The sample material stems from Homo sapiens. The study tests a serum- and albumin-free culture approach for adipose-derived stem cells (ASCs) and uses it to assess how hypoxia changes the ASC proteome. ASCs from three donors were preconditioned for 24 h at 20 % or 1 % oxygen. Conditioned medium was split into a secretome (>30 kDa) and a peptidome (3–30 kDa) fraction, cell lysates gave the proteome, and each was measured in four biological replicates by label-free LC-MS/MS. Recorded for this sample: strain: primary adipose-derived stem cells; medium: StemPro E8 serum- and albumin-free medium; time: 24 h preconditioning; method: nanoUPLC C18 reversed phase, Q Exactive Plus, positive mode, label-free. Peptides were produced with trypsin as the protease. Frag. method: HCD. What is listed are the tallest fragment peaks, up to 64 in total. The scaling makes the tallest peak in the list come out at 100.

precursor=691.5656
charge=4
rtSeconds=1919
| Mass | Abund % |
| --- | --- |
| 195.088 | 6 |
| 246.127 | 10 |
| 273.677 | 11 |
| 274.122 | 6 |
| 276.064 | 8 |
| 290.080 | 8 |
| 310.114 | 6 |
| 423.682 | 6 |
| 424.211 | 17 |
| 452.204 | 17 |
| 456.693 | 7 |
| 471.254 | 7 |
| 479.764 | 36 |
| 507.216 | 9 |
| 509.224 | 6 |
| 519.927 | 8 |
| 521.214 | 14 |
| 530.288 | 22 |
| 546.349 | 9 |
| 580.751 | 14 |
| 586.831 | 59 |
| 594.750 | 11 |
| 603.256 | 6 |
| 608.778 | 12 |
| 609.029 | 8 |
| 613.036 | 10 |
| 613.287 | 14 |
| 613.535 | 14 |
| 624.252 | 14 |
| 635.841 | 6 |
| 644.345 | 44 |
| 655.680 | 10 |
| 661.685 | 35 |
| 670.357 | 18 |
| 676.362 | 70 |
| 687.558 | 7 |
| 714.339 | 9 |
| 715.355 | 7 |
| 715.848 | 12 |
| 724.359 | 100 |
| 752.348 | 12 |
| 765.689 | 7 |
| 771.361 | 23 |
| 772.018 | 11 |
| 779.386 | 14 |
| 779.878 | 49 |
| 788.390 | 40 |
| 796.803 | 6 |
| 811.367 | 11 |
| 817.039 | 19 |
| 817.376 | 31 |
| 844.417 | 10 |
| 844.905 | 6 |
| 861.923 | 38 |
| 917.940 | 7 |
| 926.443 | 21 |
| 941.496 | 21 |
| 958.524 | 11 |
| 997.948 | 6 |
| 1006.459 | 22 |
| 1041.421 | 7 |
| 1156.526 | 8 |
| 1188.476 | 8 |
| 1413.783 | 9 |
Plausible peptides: {"AGWHGDKC(+57.02)EFQC(+57.02)DITPWESKRR": "99%"}
Chemical formula: C119H175N37O36S2
Calculated mass: 2762.2442 Da
Intensity explained: 72%
From protein: Integrin beta-like protein 1 (ITGBL1, O95965)
Residues: 209-230
Precursor neutral mass: 2762.233 Da
Order taken from the database: A1-W3, P16-E18, S19-R22
Peak annotations: [(546.349, "y4"), (273.677, "y4 2+"), (958.524, "y7"), (479.764, "y7 2+"), (530.288, "y8 2+"), (586.831, "y9 2+"), (644.345, "y10 2+"), (724.359, "y11 2+"), (788.390, "y12 2+"), (861.923, "y13 2+"), (926.443, "y14 2+"), (1006.459, "y15 2+"), (1156.526, "y18 2+"), (771.361, "y18 3+"), (817.039, "y19 3+"), (613.036, "y19 4+"), (452.204, "b4"), (509.224, "b5"), (624.252, "b6"), (752.348, "b7"), (456.693, "b8 2+"), (1041.421, "b9"), (521.214, "b9 2+"), (594.750, "b10 2+"), (941.496, "y7-NH3"), (471.254, "y7-NH3 2+"), (715.355, "y11-H2O 2+"), (715.848, "y11-NH3 2+"), (779.386, "y12-H2O 2+"), (779.878, "y12-NH3 2+"), (997.948, "y15-NH3 2+"), (424.211, "a4"), (195.088, "internal-HG"), (276.064, "internal-C(+57.02)D"), (290.080, "internal-C(+57.02)E"), (310.114, "internal-HGD"), (613.287, "y19 4+ M+1"), (613.535, "y19 4+ M+2"), (817.376, "y19 3+ M+1")]